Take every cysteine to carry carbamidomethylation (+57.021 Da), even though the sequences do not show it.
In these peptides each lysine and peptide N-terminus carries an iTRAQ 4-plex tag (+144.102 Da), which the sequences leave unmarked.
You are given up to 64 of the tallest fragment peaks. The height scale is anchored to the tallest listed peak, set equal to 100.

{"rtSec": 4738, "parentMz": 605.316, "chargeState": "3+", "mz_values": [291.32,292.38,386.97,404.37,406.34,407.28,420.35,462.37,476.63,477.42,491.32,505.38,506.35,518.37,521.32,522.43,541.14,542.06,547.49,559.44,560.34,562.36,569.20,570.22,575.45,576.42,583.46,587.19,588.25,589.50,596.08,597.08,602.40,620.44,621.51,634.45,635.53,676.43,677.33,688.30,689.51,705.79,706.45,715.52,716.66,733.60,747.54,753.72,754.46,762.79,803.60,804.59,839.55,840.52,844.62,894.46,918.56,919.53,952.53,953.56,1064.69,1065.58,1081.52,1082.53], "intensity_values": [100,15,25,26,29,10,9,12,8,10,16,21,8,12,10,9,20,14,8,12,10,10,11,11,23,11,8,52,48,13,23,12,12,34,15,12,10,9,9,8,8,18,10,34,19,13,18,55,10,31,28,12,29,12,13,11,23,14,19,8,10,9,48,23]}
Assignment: EEASDYLELDTIK
Match confidence: near certain
Next best: none
Elemental formula: C74[13C]6H128N16[15N]2O29 | Bond coverage: 8 of 12 | Organism: Homo sapiens | Observed mass: 1812.926 Da | Stretches of unproven order: E1-D5
Assigned peaks: 291.32 y1+ | 404.37 y2+ | 420.35 b6++ | 505.38 y3+ | 506.35 y3+ isotope | 570.22 y8++ | 602.40 y4-H2O+ | 620.44 y4+ | 621.51 y4+ isotope | 676.43 b5+ | 715.52 y5-H2O+ | 716.66 y5-H2O+ isotope | 733.60 y5+ | 753.72 b12-H2O++ | 762.79 b12++ | 952.53 b7+ | 953.56 b7+ isotope | 1081.52 b8+ | 1082.53 b8+ isotope

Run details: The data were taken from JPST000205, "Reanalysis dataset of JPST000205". Sampled organism(s): Homo sapiens. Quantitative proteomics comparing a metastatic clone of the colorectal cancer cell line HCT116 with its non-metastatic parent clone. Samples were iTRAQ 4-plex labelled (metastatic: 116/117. Protease: trypsin. The measurements were made on LTQ Orbitrap Velos. Fragments were measured at unit resolution, so match them within 0.5 m/z.